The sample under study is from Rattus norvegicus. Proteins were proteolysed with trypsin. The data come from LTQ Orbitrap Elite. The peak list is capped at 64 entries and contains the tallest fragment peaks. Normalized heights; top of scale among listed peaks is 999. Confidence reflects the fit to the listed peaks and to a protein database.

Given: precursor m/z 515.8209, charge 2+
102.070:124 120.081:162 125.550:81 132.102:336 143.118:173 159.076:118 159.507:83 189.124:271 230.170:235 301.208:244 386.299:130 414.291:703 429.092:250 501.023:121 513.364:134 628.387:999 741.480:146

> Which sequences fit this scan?
* [TMT6plex]-AIVDLTGL, 99%

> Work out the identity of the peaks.
132.102 → y1+
189.124 → y2+
301.208 → b1+
414.291 → b2+
513.364 → b3+
628.387 → b4+
386.299 → a2+
159.076 → internal-TG
230.170 → cleaved tag

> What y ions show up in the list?
y1 and y2.